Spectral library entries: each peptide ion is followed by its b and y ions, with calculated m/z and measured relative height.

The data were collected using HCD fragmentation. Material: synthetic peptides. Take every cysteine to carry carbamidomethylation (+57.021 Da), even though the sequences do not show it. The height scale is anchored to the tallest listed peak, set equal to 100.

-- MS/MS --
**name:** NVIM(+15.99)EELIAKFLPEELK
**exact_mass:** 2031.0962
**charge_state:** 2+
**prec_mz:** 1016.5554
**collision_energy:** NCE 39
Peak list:
147.113 : 19.0 y1,
214.119 : 75.0 b2,
260.197 : 23.0 y2,
327.203 : 26.0 b3,
389.239 : 16.0 y3,
474.238 : 10.0 b4,
518.282 : 9.0 y4,
603.281 : 5.0 b5,
615.335 : 100.0 y5,
728.419 : 23.0 y6,
732.323 : 8.0 b6,
845.407 : 6.0 b7,
875.487 : 18.0 y7,
1003.582 : 14.0 y8,
1074.619 : 23.0 y9,
1187.703 : 9.0 y10,
1300.787 : 6.0 y11,
1558.873 : 4.0 y13

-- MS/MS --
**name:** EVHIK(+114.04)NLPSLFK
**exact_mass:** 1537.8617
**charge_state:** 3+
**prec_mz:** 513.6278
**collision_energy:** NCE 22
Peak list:
147.113 : 2.0 y1,
229.118 : 2.0 b2,
294.181 : 2.0 y2,
296.179 : 20.0 y5 2+,
352.721 : 3.0 y6 2+,
361.203 : 6.0 b5 2+,
366.177 : 3.0 b3,
407.265 : 2.0 y3,
418.225 : 3.0 b6 2+,
474.767 : 32.0 b7 2+,
479.261 : 2.0 b4,
494.297 : 5.0 y4,
523.293 : 1.0 b8 2+,
530.811 : 5.0 y8 2+,
587.353 : 3.0 y9 2+,
591.350 : 100.0 y5,
623.351 : 1.0 b10 2+,
655.883 : 9.0 y10 2+,
696.885 : 1.0 b11 2+,
704.434 : 7.0 y6,
705.417 : 3.0 y11 2+,
721.399 : 2.0 b5,
818.477 : 8.0 y7,
835.442 : 2.0 b6,
948.526 : 5.0 b7

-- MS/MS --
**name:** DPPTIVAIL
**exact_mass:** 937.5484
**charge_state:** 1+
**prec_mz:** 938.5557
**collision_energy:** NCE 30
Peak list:
213.087 : 18.0 b2,
245.186 : 6.0 y2,
310.140 : 5.0 b3,
411.187 : 29.0 b4,
524.271 : 26.0 b5,
623.340 : 67.0 b6,
694.377 : 100.0 b7,
807.461 : 56.0 b8

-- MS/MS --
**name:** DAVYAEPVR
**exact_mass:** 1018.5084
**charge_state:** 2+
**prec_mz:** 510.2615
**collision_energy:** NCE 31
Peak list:
175.119 : 7.0 y1,
187.071 : 52.0 b2,
286.140 : 30.0 b3,
367.695 : 5.0 y6 2+,
371.240 : 25.0 y3,
417.229 : 2.0 y7 2+,
449.203 : 2.0 b4,
500.283 : 19.0 y4,
571.320 : 65.0 y5,
734.383 : 100.0 y6,
833.452 : 11.0 y7

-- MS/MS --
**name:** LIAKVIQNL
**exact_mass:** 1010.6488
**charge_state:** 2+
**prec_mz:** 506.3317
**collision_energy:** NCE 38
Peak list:
132.102 : 41.0 y1,
227.175 : 80.0 b2,
246.145 : 37.0 y2,
298.213 : 22.0 b3,
374.203 : 16.0 y3,
426.307 : 34.0 b4,
440.784 : 3.0 b8 2+,
487.287 : 8.0 y4,
525.376 : 100.0 b5,
638.460 : 33.0 b6,
714.451 : 7.0 y6,
766.519 : 14.0 b7,
785.488 : 39.0 y7,
880.561 : 3.0 b8,
898.572 : 5.0 y8

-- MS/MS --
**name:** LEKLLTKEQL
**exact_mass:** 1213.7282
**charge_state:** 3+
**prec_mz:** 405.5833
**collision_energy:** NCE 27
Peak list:
132.102 : 60.0 y1,
242.660 : 3.3 b4 2+,
243.134 : 66.7 b2,
259.153 : 2.2 y4 2+,
260.160 : 10.0 y2,
299.202 : 6.7 b5 2+,
309.676 : 2.2 y5 2+,
349.726 : 2.2 b6 2+,
371.229 : 63.3 b3,
389.203 : 8.9 y3,
478.295 : 44.4 b8 2+,
484.313 : 81.1 b4,
486.808 : 62.2 y8 2+,
517.298 : 40.0 y4,
542.324 : 60.0 b9 2+,
551.329 : 47.8 y9 2+,
597.397 : 16.7 b5,
618.346 : 100.0 y5,
698.445 : 10.0 b6,
731.430 : 45.6 y6,
844.514 : 35.5 y7,
955.582 : 3.3 b8